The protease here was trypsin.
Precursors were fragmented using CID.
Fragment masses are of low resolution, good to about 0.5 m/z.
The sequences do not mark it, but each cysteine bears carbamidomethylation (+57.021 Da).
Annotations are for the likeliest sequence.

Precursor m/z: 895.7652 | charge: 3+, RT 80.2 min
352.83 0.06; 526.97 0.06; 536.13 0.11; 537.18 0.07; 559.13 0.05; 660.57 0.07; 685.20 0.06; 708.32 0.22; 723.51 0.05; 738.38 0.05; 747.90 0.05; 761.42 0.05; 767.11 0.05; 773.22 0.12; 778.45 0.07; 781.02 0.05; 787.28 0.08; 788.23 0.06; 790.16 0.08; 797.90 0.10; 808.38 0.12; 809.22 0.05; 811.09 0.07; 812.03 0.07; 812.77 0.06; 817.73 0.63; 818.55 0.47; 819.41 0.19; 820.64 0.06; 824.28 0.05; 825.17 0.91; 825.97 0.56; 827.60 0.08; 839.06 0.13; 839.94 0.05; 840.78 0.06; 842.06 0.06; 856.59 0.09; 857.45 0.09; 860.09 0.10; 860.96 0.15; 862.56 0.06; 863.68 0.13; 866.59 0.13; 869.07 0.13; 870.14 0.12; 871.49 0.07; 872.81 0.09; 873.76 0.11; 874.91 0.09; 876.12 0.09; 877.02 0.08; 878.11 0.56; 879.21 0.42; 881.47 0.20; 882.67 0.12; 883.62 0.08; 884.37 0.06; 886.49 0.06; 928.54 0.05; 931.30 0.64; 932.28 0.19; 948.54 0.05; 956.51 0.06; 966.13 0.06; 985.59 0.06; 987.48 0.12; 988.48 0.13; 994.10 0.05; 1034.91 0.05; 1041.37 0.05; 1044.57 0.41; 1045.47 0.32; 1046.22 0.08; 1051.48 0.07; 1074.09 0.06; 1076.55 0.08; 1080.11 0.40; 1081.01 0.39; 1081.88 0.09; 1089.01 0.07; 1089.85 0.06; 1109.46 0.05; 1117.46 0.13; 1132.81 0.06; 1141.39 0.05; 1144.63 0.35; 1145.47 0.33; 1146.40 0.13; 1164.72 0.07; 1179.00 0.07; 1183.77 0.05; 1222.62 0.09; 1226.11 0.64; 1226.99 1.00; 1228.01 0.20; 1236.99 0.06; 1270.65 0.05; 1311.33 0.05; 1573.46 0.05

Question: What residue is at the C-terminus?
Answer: Lysine, i.e. K.

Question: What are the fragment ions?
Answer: b14-H2O 2+ (797.90), b7-NH3 (808.38), b7-NH3 13C (809.22), y20 3+ (817.73), b7 (825.17), y13 2+ (839.06), y15 2+ (931.30), y16 2+ (987.48), y17 2+ (1044.57), y18 2+ (1080.11), y19 2+ (1144.63), y20 2+ (1226.11)

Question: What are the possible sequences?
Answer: {"SFYEANLALTEEFPKFEFYDPK": 0.99}

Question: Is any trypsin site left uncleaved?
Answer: 1 missed, following K15.

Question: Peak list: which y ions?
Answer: y13, y15, y16, y17, y18, y19 and y20.

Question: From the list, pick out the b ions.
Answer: b7.

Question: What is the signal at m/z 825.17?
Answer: The ion b7 accounts for m/z 825.17: the first 7 residues (SFYEANL), charge 1+.